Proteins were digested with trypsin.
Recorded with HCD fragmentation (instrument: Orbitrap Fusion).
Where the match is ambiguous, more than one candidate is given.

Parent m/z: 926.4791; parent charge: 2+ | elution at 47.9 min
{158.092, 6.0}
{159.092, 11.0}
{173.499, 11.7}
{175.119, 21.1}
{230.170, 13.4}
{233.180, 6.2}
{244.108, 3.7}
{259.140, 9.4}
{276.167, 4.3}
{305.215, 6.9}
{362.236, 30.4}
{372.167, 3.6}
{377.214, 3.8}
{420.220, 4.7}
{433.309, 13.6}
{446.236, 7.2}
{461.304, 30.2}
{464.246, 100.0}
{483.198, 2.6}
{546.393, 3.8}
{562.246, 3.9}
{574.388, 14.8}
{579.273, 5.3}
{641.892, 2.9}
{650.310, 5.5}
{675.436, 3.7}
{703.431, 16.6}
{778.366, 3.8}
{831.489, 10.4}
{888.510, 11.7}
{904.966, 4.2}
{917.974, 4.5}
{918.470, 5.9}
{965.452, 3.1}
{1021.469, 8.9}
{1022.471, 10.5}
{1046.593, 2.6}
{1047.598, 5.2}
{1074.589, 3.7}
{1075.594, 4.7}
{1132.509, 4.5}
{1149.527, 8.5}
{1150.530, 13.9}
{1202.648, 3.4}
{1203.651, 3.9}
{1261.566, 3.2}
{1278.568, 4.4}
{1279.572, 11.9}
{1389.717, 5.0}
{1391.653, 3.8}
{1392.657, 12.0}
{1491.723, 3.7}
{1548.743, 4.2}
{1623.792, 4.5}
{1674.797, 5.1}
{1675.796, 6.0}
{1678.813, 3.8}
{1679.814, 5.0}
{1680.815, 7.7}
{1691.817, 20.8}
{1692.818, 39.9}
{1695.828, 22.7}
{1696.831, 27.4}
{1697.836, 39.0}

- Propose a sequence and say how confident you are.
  {"(tmtpro)-GVLEQGWQADSTTR": 0.99}

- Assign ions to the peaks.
  m/z 158.092: y1-NH3
m/z 159.092: Imm-W
m/z 175.119: y1
m/z 244.108: internal-GW
m/z 259.140: y2-NH3
m/z 276.167: y2
m/z 305.215: tag ion
m/z 362.236: b1
m/z 372.167: internal-QGW
m/z 377.214: y3
m/z 433.309: a2
m/z 446.236: y4-H2O
m/z 461.304: b2
m/z 464.246: y4
m/z 546.393: a3
m/z 562.246: y5-NH3
m/z 574.388: b3
m/z 579.273: y5
m/z 650.310: y6
m/z 675.436: a4
m/z 703.431: b4
m/z 778.366: y7
m/z 831.489: b5
m/z 888.510: b6
m/z 917.974: precursor-NH3++
m/z 918.470: precursor-NH3++ isotope
m/z 1021.469: y9
m/z 1022.471: y9 isotope
m/z 1046.593: a7
m/z 1074.589: b7
m/z 1075.594: b7 isotope
m/z 1132.509: y10-NH3
m/z 1149.527: y10
m/z 1202.648: b8
m/z 1203.651: b8 isotope
m/z 1278.568: y11
m/z 1391.653: y12

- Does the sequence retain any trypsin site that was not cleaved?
  There are none.

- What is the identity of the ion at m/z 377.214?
  That's y3 at m/z 377.214, in other words the last 3 residues (TTR), charge 1+.